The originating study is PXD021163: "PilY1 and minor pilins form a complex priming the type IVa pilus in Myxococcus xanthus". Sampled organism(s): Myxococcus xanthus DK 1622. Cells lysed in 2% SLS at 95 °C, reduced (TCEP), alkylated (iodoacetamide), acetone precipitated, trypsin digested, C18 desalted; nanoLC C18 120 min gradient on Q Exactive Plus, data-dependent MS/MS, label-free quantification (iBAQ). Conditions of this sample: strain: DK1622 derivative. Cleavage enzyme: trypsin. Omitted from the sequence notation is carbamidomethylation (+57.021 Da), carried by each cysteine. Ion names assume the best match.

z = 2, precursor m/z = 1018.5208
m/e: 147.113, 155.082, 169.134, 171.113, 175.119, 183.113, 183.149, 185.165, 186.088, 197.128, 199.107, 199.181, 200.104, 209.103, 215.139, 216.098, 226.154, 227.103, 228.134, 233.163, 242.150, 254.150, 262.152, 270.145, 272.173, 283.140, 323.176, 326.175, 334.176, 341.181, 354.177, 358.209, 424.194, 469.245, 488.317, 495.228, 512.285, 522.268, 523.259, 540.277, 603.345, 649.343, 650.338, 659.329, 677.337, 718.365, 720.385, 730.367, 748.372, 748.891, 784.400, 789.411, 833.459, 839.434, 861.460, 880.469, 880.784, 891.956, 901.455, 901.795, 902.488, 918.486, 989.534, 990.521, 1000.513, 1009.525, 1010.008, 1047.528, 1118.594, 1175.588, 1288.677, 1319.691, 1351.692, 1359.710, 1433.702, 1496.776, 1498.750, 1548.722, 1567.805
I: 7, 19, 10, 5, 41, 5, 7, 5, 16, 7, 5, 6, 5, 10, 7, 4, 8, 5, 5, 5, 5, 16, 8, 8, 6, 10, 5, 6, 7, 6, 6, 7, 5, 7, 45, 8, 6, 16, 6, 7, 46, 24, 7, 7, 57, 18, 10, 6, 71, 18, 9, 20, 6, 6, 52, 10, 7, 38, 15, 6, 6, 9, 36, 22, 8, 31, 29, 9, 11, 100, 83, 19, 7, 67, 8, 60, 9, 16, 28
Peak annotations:
155.082: b2
169.134: internal PV-CO
171.113: internal LG
175.119: y1
197.128: internal PV
200.104: internal QA
209.103: internal AH
216.098: internal SQ
226.154: a3
242.150: internal ALG
254.150: b3
262.152: y2
323.176: b4-H2O
341.181: b4
358.209: y3-NH3
424.194: internal SQAH
469.245: b5
488.317: y4
512.285: a6
522.268: b6-H2O
523.259: b6-NH3
540.277: b6
603.345: y5
649.343: a7
659.329: b7-H2O
677.337: b7
718.365: y6
730.367: b8-H2O
748.372: b8
748.891: y14^2
784.400: y15^2
789.411: y7
833.459: a9
839.434: y16-H2O^2
861.460: b9
891.956: y17^2
901.455: b10-NH3
902.488: y8
918.486: b10
989.534: y9
1009.525: prec-H2O^2
1010.008: prec-NH3^2
1047.528: b11
1175.588: y11
1288.677: y12
1359.710: y13
1433.702: b15
1496.776: y14
1548.722: b16
1567.805: y15
Top candidate: GPVSQAHALGESLADDLLSR, near certain
Mods: none; Chemical formula: C86H142N26O31; Precursor mass error: -3.1 ppm; Backbone bonds with an ion: 17 of 19; Protein: Porphobilinogen deaminase (hemC, Q1D8Z8); Location: 277-296; Order not fixed by the main ion series: G1-P2